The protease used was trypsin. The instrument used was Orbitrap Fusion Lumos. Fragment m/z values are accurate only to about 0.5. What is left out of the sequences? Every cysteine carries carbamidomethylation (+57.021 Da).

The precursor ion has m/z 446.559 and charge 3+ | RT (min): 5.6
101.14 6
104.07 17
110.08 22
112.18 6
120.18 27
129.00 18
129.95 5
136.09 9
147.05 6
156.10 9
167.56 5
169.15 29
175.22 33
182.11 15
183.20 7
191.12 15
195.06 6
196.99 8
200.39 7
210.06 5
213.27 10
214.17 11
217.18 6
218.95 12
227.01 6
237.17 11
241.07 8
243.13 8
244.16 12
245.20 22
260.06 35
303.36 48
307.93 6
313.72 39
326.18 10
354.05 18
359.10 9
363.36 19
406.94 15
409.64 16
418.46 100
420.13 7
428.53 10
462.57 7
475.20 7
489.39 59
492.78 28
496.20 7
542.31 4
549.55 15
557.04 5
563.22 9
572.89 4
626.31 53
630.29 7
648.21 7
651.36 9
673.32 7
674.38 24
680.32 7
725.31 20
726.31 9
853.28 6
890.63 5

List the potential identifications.
[-17.0265]-QELMQVHGEKR (confidence 99%)

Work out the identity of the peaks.
104.07  M immonium
110.08  H immonium
112.18  b(1)
175.22  y(1)
241.07  b(2)
245.20  y(4)^2+
303.36  y(2)
313.72  y(5)^2+
326.18  a(3)
354.05  b(3)
363.36  y(6)^2+
409.64  y(10)^3+
418.46  y(7)-H2O^2+
489.39  y(4)
492.78  y(8)^2+
549.55  y(9)^2+
626.31  y(5)
725.31  y(6)
726.31  y(6) iso1